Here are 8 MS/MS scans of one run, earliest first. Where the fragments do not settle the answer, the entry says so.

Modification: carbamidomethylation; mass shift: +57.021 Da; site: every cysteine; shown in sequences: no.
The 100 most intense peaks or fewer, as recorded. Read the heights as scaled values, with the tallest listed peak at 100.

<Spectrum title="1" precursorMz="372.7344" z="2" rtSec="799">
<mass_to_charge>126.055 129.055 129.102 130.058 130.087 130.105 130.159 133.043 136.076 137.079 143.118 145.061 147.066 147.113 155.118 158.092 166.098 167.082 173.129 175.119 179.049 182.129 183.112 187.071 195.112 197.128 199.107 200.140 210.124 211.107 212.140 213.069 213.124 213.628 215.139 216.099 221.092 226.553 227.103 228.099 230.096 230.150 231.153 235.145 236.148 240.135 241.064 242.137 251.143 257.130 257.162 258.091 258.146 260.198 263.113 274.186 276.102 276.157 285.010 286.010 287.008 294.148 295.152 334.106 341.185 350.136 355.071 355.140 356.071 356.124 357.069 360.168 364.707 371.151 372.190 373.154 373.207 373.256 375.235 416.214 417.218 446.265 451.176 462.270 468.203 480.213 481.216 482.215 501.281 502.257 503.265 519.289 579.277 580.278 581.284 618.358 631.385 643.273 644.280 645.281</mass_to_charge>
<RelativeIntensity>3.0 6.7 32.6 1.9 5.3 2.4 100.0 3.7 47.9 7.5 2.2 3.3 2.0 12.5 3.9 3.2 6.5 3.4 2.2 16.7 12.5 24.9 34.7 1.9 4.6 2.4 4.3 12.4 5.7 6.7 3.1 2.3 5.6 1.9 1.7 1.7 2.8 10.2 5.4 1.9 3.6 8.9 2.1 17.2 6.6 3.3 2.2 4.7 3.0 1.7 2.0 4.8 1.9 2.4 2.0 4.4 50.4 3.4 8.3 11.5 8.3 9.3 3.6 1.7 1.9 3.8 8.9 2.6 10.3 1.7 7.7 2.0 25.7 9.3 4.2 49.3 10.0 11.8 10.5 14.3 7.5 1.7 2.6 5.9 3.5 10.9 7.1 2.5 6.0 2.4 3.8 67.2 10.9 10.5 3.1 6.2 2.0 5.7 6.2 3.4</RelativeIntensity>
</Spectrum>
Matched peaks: none made
Best hit: unassigned

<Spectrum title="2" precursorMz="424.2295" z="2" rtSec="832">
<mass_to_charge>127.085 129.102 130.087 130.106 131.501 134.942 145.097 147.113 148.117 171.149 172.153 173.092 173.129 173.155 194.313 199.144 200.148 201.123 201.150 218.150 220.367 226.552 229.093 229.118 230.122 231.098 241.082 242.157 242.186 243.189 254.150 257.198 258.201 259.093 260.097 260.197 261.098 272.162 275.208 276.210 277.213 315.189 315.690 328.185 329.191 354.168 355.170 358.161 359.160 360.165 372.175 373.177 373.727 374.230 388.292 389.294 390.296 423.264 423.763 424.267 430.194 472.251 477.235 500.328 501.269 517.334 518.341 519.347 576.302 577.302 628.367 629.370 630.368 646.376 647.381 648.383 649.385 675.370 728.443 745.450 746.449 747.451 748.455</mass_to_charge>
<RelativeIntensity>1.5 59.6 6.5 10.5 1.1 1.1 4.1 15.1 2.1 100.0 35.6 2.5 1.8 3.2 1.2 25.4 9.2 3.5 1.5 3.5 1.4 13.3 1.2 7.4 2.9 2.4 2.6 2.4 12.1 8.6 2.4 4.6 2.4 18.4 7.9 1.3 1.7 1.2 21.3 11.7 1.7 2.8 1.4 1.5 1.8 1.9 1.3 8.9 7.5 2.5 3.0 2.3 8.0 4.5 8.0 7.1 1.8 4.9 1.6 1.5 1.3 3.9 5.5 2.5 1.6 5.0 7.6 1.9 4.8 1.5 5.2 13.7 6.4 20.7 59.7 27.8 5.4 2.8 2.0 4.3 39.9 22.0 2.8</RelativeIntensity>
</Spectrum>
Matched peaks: y1-18 at 129.102 | y1-17 at 130.087 | y1-18 isotope at 130.106 | a2 at 145.097 | y1 at 147.113 | y1 isotope at 148.117 | b2 at 173.092 | y2-17 at 201.123 | y2 at 218.150 | b3-18 at 254.150 | b3 at 272.162 | y5 at 477.235 | y6 at 576.302 | y6 isotope at 577.302 | y7 at 675.370
Best hit: ATVVSGDAK - 0.70; else anything else - 0.30

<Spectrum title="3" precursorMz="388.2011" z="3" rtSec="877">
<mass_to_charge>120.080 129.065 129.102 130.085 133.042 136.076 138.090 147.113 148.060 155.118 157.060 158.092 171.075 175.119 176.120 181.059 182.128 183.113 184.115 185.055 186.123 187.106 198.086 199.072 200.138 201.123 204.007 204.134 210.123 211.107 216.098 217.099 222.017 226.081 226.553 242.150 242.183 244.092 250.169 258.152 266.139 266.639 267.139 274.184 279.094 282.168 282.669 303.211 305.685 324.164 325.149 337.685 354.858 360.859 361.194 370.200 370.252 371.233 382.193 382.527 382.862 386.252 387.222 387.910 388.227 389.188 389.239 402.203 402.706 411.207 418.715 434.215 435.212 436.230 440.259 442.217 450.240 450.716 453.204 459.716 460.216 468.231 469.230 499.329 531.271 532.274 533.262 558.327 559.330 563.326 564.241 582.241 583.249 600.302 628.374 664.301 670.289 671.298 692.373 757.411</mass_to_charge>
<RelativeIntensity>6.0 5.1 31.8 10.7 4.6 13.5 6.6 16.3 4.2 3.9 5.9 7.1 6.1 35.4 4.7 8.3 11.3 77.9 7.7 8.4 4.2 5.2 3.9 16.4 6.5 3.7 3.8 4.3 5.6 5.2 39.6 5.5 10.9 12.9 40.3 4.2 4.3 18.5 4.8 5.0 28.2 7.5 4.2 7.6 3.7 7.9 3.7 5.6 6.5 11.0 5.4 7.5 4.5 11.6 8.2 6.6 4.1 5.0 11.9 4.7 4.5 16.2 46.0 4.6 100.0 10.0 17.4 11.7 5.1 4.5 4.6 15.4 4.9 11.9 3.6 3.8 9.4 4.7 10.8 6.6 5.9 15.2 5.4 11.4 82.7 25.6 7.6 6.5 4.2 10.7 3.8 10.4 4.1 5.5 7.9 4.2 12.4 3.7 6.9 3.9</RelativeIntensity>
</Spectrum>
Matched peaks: y1-18 at 129.102 | y1-17 at 130.085 | y1 at 147.113 | a2 at 200.138 | b2-18 at 210.123 | b2-17 at 211.107 | y4-64^2 at 250.169 | y4^2 at 282.168 | y4^2 isotope at 282.669 | y2 at 303.211 | b3-18 at 324.164 | b3-17 at 325.149 | y5-18^2 at 337.685 | prec-18^3 at 382.193 | prec-18^3 isotope at 382.527 | prec-18^3 2nd isotope at 382.862 | y6-18^2 at 402.203 | y6-18^2 isotope at 402.706 | y6^2 at 411.207 | y7-64^2 at 436.230 | y3 at 450.240 | b4-18 at 453.204 | y7-17^2 at 459.716 | y7-17^2 isotope at 460.216 | y7^2 at 468.231 | y4-64 at 499.329 | y4 at 563.326 | b5-18 at 582.241 | b5-18 isotope at 583.249 | y5-64 at 628.374 | y5 at 692.373 | y6-64 at 757.411
Best hit: QVNEELM[Oxidation]RK - 0.99
Monoisotopic mass: 1161.5812 Da; Organism: Fervidobacterium changbaicum; Peptide ends: one end was not made by the enzyme; Stretches of unproven order: Q1-V2

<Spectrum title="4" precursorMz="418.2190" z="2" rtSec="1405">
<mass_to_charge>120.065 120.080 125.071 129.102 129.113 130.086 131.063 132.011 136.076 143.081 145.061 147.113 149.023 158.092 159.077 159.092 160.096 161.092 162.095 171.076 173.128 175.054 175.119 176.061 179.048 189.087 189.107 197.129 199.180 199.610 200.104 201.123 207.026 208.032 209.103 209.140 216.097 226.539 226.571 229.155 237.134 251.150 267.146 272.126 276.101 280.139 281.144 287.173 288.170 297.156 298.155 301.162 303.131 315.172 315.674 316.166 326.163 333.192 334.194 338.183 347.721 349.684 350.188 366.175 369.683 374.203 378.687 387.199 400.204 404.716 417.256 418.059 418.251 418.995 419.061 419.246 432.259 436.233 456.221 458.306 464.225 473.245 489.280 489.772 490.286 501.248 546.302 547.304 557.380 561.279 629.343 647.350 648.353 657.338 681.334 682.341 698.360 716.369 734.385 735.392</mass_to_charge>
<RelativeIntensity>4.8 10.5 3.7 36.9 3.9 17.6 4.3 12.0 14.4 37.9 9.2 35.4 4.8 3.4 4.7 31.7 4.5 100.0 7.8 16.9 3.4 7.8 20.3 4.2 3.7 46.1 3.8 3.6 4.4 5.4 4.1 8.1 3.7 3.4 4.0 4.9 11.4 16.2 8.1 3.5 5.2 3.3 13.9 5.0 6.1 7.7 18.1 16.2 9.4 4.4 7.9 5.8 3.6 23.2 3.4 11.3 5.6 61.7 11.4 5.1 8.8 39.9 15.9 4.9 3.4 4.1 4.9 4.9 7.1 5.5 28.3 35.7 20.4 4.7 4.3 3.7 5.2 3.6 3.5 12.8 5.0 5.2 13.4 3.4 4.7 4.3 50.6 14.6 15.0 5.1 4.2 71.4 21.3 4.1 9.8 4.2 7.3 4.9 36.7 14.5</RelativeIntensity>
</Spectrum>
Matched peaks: y1-18 at 129.102 | y1-17 at 130.086 | y1 at 147.113 | int(TG) at 159.077 | immonium W at 159.092 | immonium W isotope at 160.096 | a2 at 161.092 | a2 isotope at 162.095 | b2-18 at 171.076 | b2 at 189.087 | int(TGG) at 216.097 | b3-18 at 272.126 | int(STGG) at 303.131 | y6-18^2 at 315.172 | y6-18^2 isotope at 315.674 | y2-17 at 316.166 | y2 at 333.192 | y2 isotope at 334.194 | y3 at 432.259 | y4 at 489.280 | y4 isotope at 490.286 | y5 at 546.302 | y5 isotope at 547.304 | y6-18 at 629.343 | y6 at 647.350 | y6 isotope at 648.353 | y7-18 at 716.369 | y7 at 734.385 | y7 isotope at 735.392
Best hit: TSTGGVWK - 0.99
Monoisotopic mass: 834.4236 Da; Organism: Fervidobacterium changbaicum; Peptide ends: one end was not made by the enzyme; Stretches of unproven order: none

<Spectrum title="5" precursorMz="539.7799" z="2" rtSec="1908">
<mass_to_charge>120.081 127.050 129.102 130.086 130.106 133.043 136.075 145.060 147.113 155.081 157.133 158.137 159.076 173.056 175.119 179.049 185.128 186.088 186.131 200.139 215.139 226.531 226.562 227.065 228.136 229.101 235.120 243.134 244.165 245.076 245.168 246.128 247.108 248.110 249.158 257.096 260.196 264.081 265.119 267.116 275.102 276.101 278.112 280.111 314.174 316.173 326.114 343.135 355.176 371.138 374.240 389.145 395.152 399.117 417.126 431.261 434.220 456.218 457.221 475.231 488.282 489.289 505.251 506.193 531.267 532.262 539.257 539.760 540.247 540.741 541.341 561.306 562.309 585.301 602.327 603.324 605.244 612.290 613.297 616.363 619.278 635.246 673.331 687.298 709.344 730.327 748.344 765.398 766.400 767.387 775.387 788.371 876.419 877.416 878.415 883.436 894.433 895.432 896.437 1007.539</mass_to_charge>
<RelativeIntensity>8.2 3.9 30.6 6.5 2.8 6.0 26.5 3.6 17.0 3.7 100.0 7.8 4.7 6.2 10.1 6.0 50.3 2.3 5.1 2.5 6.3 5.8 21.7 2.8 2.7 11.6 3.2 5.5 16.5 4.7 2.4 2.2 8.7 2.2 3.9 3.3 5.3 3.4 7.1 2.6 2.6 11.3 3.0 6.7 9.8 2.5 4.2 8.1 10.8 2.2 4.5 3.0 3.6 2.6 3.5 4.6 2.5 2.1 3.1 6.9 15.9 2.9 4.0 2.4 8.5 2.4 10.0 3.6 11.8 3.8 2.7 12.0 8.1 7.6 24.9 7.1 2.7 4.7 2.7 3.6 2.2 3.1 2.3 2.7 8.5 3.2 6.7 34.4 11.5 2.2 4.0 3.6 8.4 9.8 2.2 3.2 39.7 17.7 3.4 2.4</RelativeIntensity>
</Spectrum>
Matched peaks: y1-18 at 129.102 | y1-17 at 130.086 | y1-18 isotope at 130.106 | immonium Y at 136.075 | y1 at 147.113 | a2 at 157.133 | a2 isotope at 158.137 | b2 at 185.128 | b2 isotope at 186.131 | int(NI-28) at 200.139 | int(LE-28) at 215.139 | int(NI) at 228.136 | int(LE) at 243.134 | y2 at 260.196 | int(YN) at 278.112 | b3 at 314.174 | int(NGGN) at 343.135 | y3 at 374.240 | y4 at 431.261 | y5 at 488.282 | y5 isotope at 489.289 | prec-17^2 at 531.267 | y6-17 at 585.301 | y6 at 602.327 | y8-18 at 876.419 | y8 at 894.433 | y8 isotope at 895.432 | y8 2nd isotope at 896.437
Best hit: ALEYNGGNIK - 0.99
Monoisotopic mass: 1077.5455 Da; Organism: Fervidobacterium changbaicum; Peptide ends: one end was not made by the enzyme; Stretches of unproven order: A1-L2

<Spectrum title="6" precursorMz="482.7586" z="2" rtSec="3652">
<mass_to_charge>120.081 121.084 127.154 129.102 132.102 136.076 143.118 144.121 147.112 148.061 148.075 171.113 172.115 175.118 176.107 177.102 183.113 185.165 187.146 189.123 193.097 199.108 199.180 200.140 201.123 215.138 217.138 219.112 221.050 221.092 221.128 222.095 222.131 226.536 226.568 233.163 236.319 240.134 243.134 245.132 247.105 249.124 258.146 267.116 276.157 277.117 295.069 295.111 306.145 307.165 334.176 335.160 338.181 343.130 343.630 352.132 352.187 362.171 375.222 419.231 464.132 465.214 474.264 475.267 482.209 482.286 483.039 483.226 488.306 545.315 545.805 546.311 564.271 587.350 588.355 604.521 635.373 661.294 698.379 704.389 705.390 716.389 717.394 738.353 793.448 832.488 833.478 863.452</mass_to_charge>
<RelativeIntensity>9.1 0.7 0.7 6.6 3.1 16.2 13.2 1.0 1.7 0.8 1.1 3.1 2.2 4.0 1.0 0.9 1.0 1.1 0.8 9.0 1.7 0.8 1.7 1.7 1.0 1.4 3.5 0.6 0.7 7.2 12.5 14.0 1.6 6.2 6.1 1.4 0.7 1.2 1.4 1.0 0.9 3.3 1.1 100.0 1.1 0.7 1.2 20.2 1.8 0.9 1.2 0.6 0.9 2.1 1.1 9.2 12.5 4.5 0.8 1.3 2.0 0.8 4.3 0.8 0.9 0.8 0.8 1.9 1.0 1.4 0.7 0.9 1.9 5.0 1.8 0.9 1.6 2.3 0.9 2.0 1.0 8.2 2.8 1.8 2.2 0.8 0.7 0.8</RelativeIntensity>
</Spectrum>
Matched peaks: immonium F at 120.081 | immonium F isotope at 121.084 | y1 at 175.118 | a2 at 221.128 | a2 isotope at 222.131 | b2 at 249.124 | y4 at 474.264 | y4 isotope at 475.267 | y5 at 587.350 | y5 isotope at 588.355 | y6-18 at 698.379 | y6 at 716.389 | y6 isotope at 717.394 | y7 at 863.452
Best hit: TFELGLER - 0.65; else anything else - 0.35

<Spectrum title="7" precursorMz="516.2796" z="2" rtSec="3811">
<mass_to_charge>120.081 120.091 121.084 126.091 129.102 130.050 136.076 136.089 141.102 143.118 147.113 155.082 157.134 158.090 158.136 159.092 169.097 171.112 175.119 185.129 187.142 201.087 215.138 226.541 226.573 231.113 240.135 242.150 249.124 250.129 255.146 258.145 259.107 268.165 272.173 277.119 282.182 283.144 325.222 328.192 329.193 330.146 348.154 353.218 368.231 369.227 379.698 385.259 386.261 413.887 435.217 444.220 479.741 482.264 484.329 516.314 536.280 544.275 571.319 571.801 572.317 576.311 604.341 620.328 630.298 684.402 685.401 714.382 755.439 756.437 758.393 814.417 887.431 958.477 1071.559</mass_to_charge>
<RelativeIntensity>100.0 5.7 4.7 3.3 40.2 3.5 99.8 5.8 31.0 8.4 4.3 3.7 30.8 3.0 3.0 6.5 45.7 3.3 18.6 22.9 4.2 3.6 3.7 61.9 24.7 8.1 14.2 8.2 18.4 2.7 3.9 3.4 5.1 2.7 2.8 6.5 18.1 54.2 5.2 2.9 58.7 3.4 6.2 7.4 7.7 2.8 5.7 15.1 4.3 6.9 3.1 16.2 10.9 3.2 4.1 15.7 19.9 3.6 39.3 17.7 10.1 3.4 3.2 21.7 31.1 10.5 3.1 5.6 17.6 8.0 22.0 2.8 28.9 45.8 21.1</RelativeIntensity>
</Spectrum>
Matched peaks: immonium F at 120.081 | immonium F isotope at 121.084 | y1-17 at 158.090 | y1 at 175.119 | int(AIG) at 242.150 | a2 at 249.124 | a2 isotope at 250.129 | b2-18 at 259.107 | b2 at 277.119 | b3-18 at 330.146 | b3 at 348.154 | y3-17 at 368.231 | y3 at 385.259 | y3 isotope at 386.261 | y5 at 571.319 | y6 at 684.402 | y6 isotope at 685.401 | y7 at 755.439 | y7 isotope at 756.437
Best hit: EFAIGEPLR - 0.75; else anything else - 0.25

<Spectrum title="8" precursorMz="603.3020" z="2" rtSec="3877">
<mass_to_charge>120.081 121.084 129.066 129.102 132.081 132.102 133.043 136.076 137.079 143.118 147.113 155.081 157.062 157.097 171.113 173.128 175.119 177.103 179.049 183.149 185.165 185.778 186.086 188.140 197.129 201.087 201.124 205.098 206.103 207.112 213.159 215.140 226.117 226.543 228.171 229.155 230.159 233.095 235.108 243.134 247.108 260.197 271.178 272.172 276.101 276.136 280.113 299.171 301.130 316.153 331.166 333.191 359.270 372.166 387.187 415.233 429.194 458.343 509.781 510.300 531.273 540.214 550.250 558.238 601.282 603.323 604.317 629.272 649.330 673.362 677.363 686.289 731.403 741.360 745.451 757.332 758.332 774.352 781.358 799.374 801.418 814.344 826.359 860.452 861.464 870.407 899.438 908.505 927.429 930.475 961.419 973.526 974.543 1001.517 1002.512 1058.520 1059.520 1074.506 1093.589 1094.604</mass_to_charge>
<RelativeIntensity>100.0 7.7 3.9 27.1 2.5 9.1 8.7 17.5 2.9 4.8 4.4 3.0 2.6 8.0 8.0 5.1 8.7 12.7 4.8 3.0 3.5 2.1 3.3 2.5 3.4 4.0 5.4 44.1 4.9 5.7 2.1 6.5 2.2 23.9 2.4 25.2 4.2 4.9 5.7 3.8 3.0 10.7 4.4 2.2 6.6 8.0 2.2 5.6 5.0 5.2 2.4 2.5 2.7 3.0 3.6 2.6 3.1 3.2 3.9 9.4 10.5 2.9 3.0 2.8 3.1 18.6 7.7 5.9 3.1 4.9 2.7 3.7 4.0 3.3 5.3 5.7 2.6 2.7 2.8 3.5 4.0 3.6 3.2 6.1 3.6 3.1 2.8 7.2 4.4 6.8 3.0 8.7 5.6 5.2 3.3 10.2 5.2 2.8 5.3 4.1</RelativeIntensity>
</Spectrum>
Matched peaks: immonium F at 120.081 | immonium F isotope at 121.084 | y1 at 132.102 | immonium Y at 136.076 | immonium Y isotope at 137.079 | a2 at 177.103 | b2 at 205.098 | b2 isotope at 206.103 | b3 at 276.136 | int(YHA) at 372.166 | y5 at 510.300 | y6 at 673.362 | y7 at 801.418 | y8 at 930.475 | b9 at 961.419 | y9 at 1001.517 | y9 isotope at 1002.512 | y10 at 1058.520 | y10 isotope at 1059.520 | b10 at 1074.506
Best hit: FGAEQYHAGLL - 0.99
Monoisotopic mass: 1204.5877 Da; Organism: Fervidobacterium changbaicum; Peptide ends: one end was not made by the enzyme; Stretches of unproven order: H7-G9

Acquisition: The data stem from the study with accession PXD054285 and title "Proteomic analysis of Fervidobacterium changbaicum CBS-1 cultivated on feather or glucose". The sample was prepared from Fervidobacterium changbaicum. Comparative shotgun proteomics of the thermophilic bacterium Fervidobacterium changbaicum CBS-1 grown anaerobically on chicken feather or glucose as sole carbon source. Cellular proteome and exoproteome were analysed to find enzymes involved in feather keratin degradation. Sample conditions: strain: CBS-1; genome: CP026721. Proteins were proteolysed with trypsin. Acquired on Orbitrap Exploris 480.